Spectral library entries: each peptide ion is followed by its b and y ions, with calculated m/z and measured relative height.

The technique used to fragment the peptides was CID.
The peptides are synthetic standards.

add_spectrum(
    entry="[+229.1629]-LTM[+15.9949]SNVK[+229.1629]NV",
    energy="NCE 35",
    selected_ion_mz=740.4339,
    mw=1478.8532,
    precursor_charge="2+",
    peaks={1137.614: (61, "y8"), 1036.566: (20, "y7"), 891.481: (29, "b6"), 889.530: (55, "y6"), 802.498: (29, "y5"), 792.412: (12, "b5"), 688.456: (8, "y4"), 678.369: (14, "b4"), 624.873: (100, "b7++"), 591.337: (14, "b3"), 589.387: (65, "y3"), 518.787: (2, "y7++"), 445.269: (10, "y6++"), 444.302: (35, "b2"), 344.731: (8, "y4++"), 343.254: (65, "b1")}
)

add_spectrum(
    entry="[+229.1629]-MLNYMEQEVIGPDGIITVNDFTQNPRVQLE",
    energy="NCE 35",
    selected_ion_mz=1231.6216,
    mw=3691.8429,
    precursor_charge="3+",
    peaks={1919.944: (5, "b15"), 1886.997: (3, "y16"), 1773.913: (5, "y15"), 1749.839: (2, "b13"), 1716.860: (4, "b28++"), 1666.827: (1, "y29++"), 1660.829: (13, "y14"), 1652.831: (28, "b27++"), 1603.297: (11, "b26++"), 1559.781: (11, "y13"), 1537.759: (20, "b11"), 1480.738: (100, "b10"), 1471.732: (4, "y26++"), 1460.713: (35, "y12"), 1406.212: (2, "y25++"), 1367.654: (36, "b9"), 1346.670: (11, "y11"), 1341.690: (9, "y24++"), 1277.661: (4, "y23++"), 1268.585: (14, "b8"), 1213.140: (43, "y22++"), 1163.605: (15, "y21++"), 1139.543: (12, "b7"), 1107.063: (71, "y20++"), 1084.575: (25, "y9"), 1078.553: (29, "y19++"), 1030.026: (6, "y18++"), 1011.484: (14, "b6"), 983.527: (14, "y8"), 972.513: (10, "y17++"), 944.002: (7, "y16++"), 887.460: (6, "y15++"), 882.442: (9, "b5"), 855.468: (52, "y7"), 830.918: (9, "y14++"), 780.394: (2, "y13++"), 751.401: (5, "b4"), 741.425: (52, "y6"), 730.860: (2, "y12++"), 673.839: (1, "y11++"), 644.373: (4, "y5"), 616.325: (2, "y10++"), 588.338: (2, "b3"), 542.791: (2, "y9++"), 474.295: (3, "b2")}
)

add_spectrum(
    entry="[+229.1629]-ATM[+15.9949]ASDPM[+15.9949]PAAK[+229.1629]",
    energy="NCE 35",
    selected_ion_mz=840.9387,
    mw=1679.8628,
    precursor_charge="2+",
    peaks={859.491: (75, "y6"), 822.386: (100, "b6"), 615.403: (25, "y4"), 376.276: (8, "y1")}
)

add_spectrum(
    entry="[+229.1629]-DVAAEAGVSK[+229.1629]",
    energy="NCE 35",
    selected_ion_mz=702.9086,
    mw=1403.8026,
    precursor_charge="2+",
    peaks={1060.620: (45, "y9"), 1029.541: (20, "b9"), 961.552: (90, "y8"), 942.509: (49, "b8"), 890.514: (71, "y7"), 843.441: (46, "b7"), 819.477: (52, "y6"), 786.419: (63, "b6"), 715.382: (66, "b5"), 690.435: (94, "y5"), 619.398: (71, "y4"), 586.340: (75, "b4"), 562.376: (25, "y3"), 530.814: (2, "y9++"), 515.303: (96, "b3"), 463.308: (100, "y2"), 445.761: (12, "y7++"), 444.266: (67, "b2"), 410.242: (2, "y6++"), 376.276: (33, "y1"), 345.197: (79, "b1")}
)

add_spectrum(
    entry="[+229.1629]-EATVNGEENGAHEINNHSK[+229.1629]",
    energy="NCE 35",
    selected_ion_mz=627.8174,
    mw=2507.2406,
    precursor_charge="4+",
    peaks={1301.617: (3, "b11"), 1173.558: (3, "b9"), 1059.516: (17, "b8"), 954.948: (53, "b16++"), 941.537: (8, "y6"), 939.948: (8, "y15++"), 930.473: (31, "b7"), 897.926: (11, "b15++"), 882.927: (8, "y14++"), 854.416: (6, "y13++"), 840.905: (14, "b14++"), 828.453: (8, "y5"), 801.430: (19, "b6"), 789.895: (42, "y12++"), 784.363: (44, "b13++"), 744.409: (39, "b5"), 725.373: (67, "y11++"), 719.842: (11, "b12++"), 717.352: (36, "y18+++"), 714.410: (6, "y4"), 711.665: (22, "b18+++"), 693.673: (3, "y17+++"), 682.654: (36, "b17+++"), 668.352: (50, "y10++"), 659.991: (17, "y16+++"), 639.841: (19, "y9++"), 630.366: (17, "b4"), 604.323: (81, "y8++"), 600.367: (19, "y3"), 588.954: (36, "y14+++"), 569.946: (11, "y13+++"), 535.793: (28, "y7++"), 531.298: (58, "b3"), 526.932: (19, "y12+++"), 483.918: (50, "y11+++"), 471.272: (25, "y6++"), 463.308: (100, "y2"), 445.904: (19, "y10+++"), 430.250: (19, "b2"), 426.897: (6, "y9+++"), 414.730: (8, "y5++"), 403.218: (22, "y8+++"), 376.276: (28, "y1"), 359.213: (6, "b1"), 357.708: (8, "y4++"), 300.687: (19, "y3++")}
)

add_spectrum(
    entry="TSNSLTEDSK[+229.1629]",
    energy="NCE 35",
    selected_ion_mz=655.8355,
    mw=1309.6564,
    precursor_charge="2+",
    peaks={1209.616: (2, "y9"), 1122.584: (2, "y8"), 1008.541: (4, "y7"), 935.395: (12, "b9"), 921.509: (16, "y6"), 848.363: (14, "b8"), 808.425: (100, "y5"), 733.336: (4, "b7"), 707.377: (41, "y4"), 605.312: (7, "y9++"), 604.294: (5, "b6"), 578.335: (38, "y3"), 561.796: (24, "y8++"), 504.774: (10, "y7++"), 503.246: (15, "b5"), 463.308: (27, "y2"), 461.258: (3, "y6++"), 390.162: (5, "b4"), 376.276: (25, "y1")}
)

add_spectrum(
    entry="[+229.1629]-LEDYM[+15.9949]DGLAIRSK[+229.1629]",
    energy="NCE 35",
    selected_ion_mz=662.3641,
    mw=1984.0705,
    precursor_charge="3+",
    peaks={1012.449: (23, "b6"), 916.614: (15, "y6"), 699.884: (23, "y10++"), 587.324: (31, "b3"), 487.321: (100, "y7++")}
)

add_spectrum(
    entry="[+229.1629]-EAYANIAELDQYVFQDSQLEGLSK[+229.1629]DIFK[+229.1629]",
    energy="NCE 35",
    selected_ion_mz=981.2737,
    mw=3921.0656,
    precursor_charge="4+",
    peaks={1856.927: (4, "b14"), 1709.858: (9, "b13"), 1610.790: (8, "b12"), 1586.316: (6, "b24++"), 1516.305: (2, "y22++"), 1480.786: (4, "y21++"), 1447.727: (9, "b11"), 1416.265: (4, "y20++"), 1365.851: (6, "y8"), 1359.723: (21, "y19++"), 1319.668: (11, "b10"), 1308.829: (6, "y7"), 1302.210: (13, "y18++"), 1238.180: (21, "y17++"), 1204.641: (15, "b9"), 1195.745: (8, "y6"), 1188.627: (4, "y27+++"), 1164.948: (13, "y26+++"), 1156.649: (34, "y16++"), 1110.594: (6, "y25+++"), 1108.713: (34, "y5"), 1107.115: (100, "y15++"), 1091.557: (25, "b8"), 1086.915: (6, "y24+++"), 1048.901: (4, "y23+++"), 1033.580: (45, "y14++"), 1011.206: (6, "y22+++"), 987.527: (2, "y21+++"), 969.551: (26, "y13++"), 962.514: (23, "b7"), 944.513: (21, "y20+++"), 912.038: (23, "y12++"), 906.818: (11, "y19+++"), 891.477: (40, "b6"), 868.522: (17, "y11++"), 825.789: (13, "y17+++"), 804.492: (8, "y10++"), 778.393: (13, "b5"), 771.435: (6, "y16+++"), 751.455: (26, "y4"), 747.950: (32, "y9++"), 738.412: (9, "y15+++"), 689.389: (4, "y14+++"), 683.429: (40, "y8++"), 664.350: (4, "b4"), 654.918: (11, "y7++"), 646.703: (2, "y13+++"), 636.428: (17, "y3"), 608.361: (2, "y12+++"), 598.376: (21, "y6++"), 593.313: (4, "b3"), 554.860: (23, "y5++"), 523.344: (60, "y2"), 455.955: (2, "y8+++"), 430.250: (2, "b2"), 376.276: (25, "y1")}
)

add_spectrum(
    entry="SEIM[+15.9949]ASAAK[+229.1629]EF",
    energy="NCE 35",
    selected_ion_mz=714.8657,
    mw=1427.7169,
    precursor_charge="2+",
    peaks={1134.603: (14, "b9"), 1099.566: (7, "y8"), 952.530: (22, "y7"), 881.493: (35, "y6"), 794.461: (26, "y5"), 777.345: (17, "b8"), 723.424: (42, "y4"), 706.308: (21, "b7"), 671.350: (4, "y10++"), 652.387: (35, "y3"), 635.271: (11, "b6"), 632.326: (100, "b10++"), 606.828: (39, "y9++"), 567.805: (28, "b9++"), 550.286: (15, "y8++"), 548.238: (13, "b5"), 477.201: (9, "b4"), 441.250: (2, "y6++"), 330.166: (4, "b3"), 295.129: (2, "y2")}
)

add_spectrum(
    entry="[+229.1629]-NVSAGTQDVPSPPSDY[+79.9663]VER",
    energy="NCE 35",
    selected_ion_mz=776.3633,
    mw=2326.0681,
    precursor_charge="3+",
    peaks={1285.659: (8, "b11"), 1226.509: (26, "y10"), 1129.456: (2, "y9"), 1101.574: (60, "b9"), 1042.424: (7, "y8"), 1002.505: (13, "b8"), 992.438: (3, "y18++"), 945.371: (7, "y7"), 942.904: (3, "y17++"), 899.388: (3, "y16++"), 887.478: (6, "b7"), 848.319: (7, "y6"), 835.359: (2, "y14++"), 761.287: (26, "y5"), 759.420: (27, "b6"), 720.806: (11, "y12++"), 663.292: (14, "y11++"), 658.372: (4, "b5"), 646.260: (8, "y4"), 613.758: (100, "y10++"), 601.351: (6, "b4"), 565.232: (3, "y9++"), 530.314: (6, "b3"), 521.716: (49, "y8++"), 473.189: (5, "y7++"), 443.282: (5, "b2"), 403.230: (2, "y3"), 381.147: (2, "y5++"), 344.213: (2, "b1")}
)

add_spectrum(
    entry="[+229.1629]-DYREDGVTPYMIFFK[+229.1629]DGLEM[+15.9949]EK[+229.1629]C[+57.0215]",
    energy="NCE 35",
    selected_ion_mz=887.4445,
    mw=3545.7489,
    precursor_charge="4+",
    peaks={1320.170: (13, "y18++"), 1218.619: (7, "b16++"), 1191.601: (27, "y15++"), 1165.569: (7, "b8"), 1111.532: (33, "y7"), 1068.194: (47, "y22+++"), 1064.521: (7, "b7"), 1061.543: (13, "y13++"), 1004.491: (7, "b21+++"), 996.023: (13, "y12++"), 939.481: (20, "y11++"), 912.465: (20, "b19+++"), 908.943: (20, "b13++"), 908.431: (20, "b5"), 869.450: (13, "b18+++"), 865.947: (27, "y10++"), 861.442: (13, "y17+++"), 835.408: (47, "b12++"), 831.756: (27, "b17+++"), 812.384: (100, "y4"), 794.736: (7, "y15+++"), 793.404: (7, "b4"), 792.412: (7, "y9++"), 778.866: (40, "b11++"), 774.406: (20, "b15+++"), 713.346: (20, "b10++"), 665.349: (7, "y3"), 583.288: (13, "b8++"), 536.306: (7, "y2"), 454.719: (67, "b5++"), 345.197: (27, "b1")}
)